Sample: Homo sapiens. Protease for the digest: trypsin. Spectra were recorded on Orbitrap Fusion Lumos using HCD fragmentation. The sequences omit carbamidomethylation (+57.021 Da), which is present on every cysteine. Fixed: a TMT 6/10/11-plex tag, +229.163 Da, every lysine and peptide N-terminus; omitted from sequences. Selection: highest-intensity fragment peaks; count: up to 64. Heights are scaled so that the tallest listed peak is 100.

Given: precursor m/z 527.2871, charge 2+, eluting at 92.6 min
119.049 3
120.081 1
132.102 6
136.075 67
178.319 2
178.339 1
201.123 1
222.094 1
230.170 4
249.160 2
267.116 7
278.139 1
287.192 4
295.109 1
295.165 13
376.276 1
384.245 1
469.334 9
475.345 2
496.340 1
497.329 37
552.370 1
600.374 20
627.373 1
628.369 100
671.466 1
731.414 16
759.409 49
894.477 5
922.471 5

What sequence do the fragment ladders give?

Neutral precursor mass: 1052.560 Da, from m/z 527.2871 at charge 2+.

Take a proton (1.007) as the start and read the b series from the N-terminus:
b1 287.192: +286.185 = G with the terminal +229.16
b2 384.245: +97.053 = P
b3 497.329: +113.084 = L/I
b4 628.369: +131.040 = M
b5 759.409: +131.040 = M
b6 922.471: +163.062 = Y
The gap from the last b ion to the whole peptide (MH+, less water) is 113.09, which corresponds to L/I

For the matched peptide, GPLMMYI, the calculated mass is 1052.560 Da. The ladders do not distinguish L from I.

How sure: secure, 99%
Marked peaks: 132.10 -> y1; 136.08 -> Y immonium; 230.17 -> whole tag; 267.12 -> internal MY-CO; 287.19 -> b1; 295.11 -> internal MY; 295.17 -> y2; 384.25 -> b2; 469.33 -> a3; 497.33 -> b3; 600.37 -> a4; 628.37 -> b4; 731.41 -> a5; 759.41 -> b5; 894.48 -> a6; 922.47 -> b6